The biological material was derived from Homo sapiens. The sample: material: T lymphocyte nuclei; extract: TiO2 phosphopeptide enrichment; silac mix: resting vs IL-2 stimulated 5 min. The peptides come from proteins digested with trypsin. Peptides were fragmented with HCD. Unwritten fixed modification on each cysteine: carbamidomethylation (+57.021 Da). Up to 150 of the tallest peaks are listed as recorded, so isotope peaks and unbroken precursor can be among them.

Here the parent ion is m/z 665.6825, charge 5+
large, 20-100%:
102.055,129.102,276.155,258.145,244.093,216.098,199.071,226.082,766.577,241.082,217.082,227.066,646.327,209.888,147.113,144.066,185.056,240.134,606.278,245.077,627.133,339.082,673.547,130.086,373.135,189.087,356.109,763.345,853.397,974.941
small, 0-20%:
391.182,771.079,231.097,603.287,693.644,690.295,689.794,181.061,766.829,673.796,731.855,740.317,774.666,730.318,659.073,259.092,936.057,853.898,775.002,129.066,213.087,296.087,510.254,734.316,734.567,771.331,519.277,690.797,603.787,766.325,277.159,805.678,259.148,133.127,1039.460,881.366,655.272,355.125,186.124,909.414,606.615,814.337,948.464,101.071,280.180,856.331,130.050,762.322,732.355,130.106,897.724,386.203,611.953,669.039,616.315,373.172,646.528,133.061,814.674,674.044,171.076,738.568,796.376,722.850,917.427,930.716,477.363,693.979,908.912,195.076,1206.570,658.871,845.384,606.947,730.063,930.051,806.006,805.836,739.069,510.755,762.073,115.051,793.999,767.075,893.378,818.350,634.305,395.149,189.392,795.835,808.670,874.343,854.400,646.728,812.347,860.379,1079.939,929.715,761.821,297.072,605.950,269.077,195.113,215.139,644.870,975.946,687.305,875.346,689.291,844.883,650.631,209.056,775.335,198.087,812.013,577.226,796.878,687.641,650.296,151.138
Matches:
* NEEEDQKEDEEDQNEEKGEAGKEDKDEK picked at isotope +1, 90%
Molecular formula: C130H203N37O65 | Calculated mass: 3322.3717 Da | Intensity explained: 47% | From protein: High mobility group nucleosome-binding domain-containing protein 5 (HMGN5, P82970) | Location: 125-152 | Observed mass: 3323.376 Da (M+1 peak) | Stretches of unproven order: N1-E2, E4-Q6, K7-E8, D9-E10, E16-K17, G18-E19, G21-K22
What each peak is:
102.055	immonium E
129.102	y1-H2O+
276.155	y2+
258.145	y2-H2O+
244.093	b2+
216.098	a2+
226.082	b2-H2O+
227.066	b2-NH3+
147.113	y1+
130.086	y1-NH3+
373.135	b3+
356.109	b3-NH3+
763.345	y6+
853.397	y15++
974.941	y17++
391.182	y3+
603.287	y11++
731.855	y13++
774.666	y20+++
853.898	y15++ M+1
775.002	y20+++ M+1
510.254	y9++
519.277	y4+
603.787	y11++ M+1
277.159	y2+ M+1
259.148	y2-H2O+ M+1
1039.460	y18++
355.125	b3-H2O+
909.414	y16-NH3++ M+1
948.464	y8+
101.071	immonium Q
856.331	b7-NH3+
732.355	y13++ M+1
130.106	y1-H2O+ M+1
386.203	int QKE
611.953	y16+++
373.172	y3-H2O+
796.376	y14++
722.850	y13-H2O++
917.427	y16++
908.912	y16-NH3++
845.384	y15-NH3++ M+1
510.755	y9++ M+1
634.305	y5+
854.400	y15++ M+2
860.379	y22+++
844.883	y15-NH3++
650.631	y17+++ M+1
775.335	y20+++ M+2
796.878	y14++ M+1
650.296	y17+++